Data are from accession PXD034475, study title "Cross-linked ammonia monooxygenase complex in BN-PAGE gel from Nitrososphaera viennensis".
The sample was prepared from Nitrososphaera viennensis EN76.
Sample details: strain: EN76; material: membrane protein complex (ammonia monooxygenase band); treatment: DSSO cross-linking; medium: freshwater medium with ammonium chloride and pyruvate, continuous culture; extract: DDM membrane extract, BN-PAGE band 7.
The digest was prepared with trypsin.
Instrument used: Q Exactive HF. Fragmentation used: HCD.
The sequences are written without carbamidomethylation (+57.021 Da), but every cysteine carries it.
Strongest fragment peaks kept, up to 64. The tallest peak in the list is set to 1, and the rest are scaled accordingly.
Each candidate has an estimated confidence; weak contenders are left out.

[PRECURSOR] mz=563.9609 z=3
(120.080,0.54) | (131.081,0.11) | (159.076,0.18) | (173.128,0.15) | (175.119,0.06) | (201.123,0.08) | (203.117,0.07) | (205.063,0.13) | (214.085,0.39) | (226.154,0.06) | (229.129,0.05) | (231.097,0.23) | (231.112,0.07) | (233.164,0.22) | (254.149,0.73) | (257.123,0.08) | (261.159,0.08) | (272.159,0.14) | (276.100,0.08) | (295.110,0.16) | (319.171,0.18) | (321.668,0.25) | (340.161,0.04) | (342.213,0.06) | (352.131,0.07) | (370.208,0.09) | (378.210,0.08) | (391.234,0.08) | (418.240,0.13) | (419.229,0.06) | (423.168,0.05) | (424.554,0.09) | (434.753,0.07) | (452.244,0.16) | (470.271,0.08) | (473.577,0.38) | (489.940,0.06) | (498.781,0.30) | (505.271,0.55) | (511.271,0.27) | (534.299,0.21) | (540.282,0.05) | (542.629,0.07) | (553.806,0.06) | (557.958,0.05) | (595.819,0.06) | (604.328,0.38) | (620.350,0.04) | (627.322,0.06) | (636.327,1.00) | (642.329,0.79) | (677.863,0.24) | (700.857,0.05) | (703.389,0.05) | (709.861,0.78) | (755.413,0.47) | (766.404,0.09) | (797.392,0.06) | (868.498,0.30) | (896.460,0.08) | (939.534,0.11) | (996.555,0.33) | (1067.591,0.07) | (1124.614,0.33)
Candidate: ASLFM(ox)GAGALLHSVGSR
Reliability: 99%
Modified residues: oxidation on M5; Precursor mass error: -3.5 ppm; Bonds covered: 15 of 16; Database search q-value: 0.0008; Organism: Nitrososphaera viennensis; Measured neutral mass: 1688.861 Da; Order not shown by the fragments: G15-S16
Annotated peaks:
| m/z | ion |
|---|---|
| 636.327 | y13++ |
| 642.329 | y6 |
| 709.861 | y14++ |
| 254.149 | b3-H2O |
| 505.271 | y5 |
| 120.080 | immonium F |
| 755.413 | y7 |
| 473.577 | y14+++ |
| 604.328 | y13-CH4SO++ |
| 996.555 | y10 |
| 1124.614 | y12 |
| 868.498 | y8 |
| 498.781 | y10++ |
| 511.271 | y15+++ |
| 321.668 | y6++ |
| 677.863 | y14-CH4SO++ |
| 233.164 | int. LF-CO |
| 534.299 | y11++ |
| 159.076 | b2 |
| 319.171 | y3 |
| 295.110 | int. FM(ox) |
| 173.128 | int. SL-CO |
| 272.159 | b3 |
| 418.240 | y4 |
| 205.063 | int. M(ox)G |
| 939.534 | y9 |
| 131.081 | a2 |
| 766.404 | y15++ |
| 378.210 | y7++ |
| 257.123 | int. GAGA |
| 276.100 | int. M(ox)GA |
| 261.159 | int. LF |
| 470.271 | y9++ |
| 201.123 | int. SL |
| 391.234 | a4 |
| 352.131 | int. FM(ox)G |
| 434.753 | y8++ |
| 542.629 | precursor-CH4SO+++ |
| 1067.591 | y11 |
| 419.229 | b4 |
| 627.322 | y13-H2O++ |
| 175.119 | y1 |
| 553.806 | y12-H2O++ |
| 540.282 | y16+++ |
| 423.168 | int. FM(ox)GA |
| 557.958 | precursor-H2O+++ |
| 700.857 | y14-H2O++ |